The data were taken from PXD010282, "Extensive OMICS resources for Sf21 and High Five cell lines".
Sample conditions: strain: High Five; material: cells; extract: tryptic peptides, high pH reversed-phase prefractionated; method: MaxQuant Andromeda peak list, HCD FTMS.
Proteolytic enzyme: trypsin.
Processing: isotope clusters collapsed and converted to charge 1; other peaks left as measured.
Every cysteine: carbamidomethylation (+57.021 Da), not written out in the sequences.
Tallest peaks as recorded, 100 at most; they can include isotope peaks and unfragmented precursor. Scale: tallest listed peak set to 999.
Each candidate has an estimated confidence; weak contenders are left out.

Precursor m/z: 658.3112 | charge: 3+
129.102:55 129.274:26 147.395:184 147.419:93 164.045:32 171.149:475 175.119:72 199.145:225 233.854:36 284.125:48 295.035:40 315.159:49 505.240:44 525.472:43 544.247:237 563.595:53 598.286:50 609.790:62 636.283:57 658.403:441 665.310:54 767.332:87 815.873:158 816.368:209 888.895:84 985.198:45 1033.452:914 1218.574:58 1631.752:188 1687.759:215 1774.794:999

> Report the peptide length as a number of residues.
The peptide has 18 residues.

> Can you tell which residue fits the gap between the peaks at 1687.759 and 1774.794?
Here the gap is 87.035, a match for serine (S) with its residue mass of 87.032.

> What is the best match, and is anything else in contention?
  VVSGPGEEGKPYHMSQDR, 0.99

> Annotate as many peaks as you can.
171.149: a2 | 175.119: y1 | 199.145: b2 | 284.125: PGE internal | 505.240: y4 | 598.286: PGEEGK internal | 609.790: y10 2+ | 636.283: y5 | 665.310: y11-H2O 2+ | 767.332: y13 2+ | 815.873: y14 2+ | 816.368: y14 2+ 13C | 1033.452: y8 | 1218.574: y10 | 1687.759: y15 | 1774.794: y16

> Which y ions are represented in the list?
y1, y4, y5, y8, y10, y13, y14, y15 and y16.

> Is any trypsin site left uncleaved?
It has none.

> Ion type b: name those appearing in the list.
b2.